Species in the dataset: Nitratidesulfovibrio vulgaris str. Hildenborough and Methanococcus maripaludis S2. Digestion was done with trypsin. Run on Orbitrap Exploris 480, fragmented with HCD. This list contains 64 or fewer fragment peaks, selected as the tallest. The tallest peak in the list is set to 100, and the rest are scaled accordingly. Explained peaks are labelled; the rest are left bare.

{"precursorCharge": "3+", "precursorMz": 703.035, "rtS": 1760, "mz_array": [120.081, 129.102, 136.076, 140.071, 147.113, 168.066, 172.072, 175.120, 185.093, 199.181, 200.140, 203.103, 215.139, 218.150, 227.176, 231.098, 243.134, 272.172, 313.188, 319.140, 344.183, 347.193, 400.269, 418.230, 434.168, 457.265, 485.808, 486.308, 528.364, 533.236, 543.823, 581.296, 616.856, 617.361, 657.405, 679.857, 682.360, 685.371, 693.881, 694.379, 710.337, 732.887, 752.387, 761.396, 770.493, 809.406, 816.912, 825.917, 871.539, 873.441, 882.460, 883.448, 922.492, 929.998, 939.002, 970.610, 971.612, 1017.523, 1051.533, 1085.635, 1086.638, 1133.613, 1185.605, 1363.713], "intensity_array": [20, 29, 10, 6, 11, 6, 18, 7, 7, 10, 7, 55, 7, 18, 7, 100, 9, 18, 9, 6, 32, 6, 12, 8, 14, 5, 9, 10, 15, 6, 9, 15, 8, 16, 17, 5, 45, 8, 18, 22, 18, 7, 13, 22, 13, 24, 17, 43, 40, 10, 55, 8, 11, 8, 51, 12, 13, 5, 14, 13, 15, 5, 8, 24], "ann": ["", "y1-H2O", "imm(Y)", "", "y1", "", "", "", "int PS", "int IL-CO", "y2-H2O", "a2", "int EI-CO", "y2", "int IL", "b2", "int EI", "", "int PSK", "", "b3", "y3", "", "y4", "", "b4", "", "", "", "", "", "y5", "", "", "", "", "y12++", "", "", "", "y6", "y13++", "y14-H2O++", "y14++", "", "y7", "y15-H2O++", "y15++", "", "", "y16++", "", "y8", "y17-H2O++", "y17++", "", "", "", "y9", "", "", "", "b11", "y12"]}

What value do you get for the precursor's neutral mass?
Applying (m/z − 1.00728) × 3 yields 2106.083 Da.

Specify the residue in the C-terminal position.
The residue is lysine (K).

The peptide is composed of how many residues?
The peptide has 19 residues.

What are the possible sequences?
TEILEGTPSKEIVEYAEAK
Assignment confidence: secure, 99%
Alternatives: n/a

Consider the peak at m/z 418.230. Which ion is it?
m/z 418.230 = y4; the last 4 residues (AEAK), charge 1+.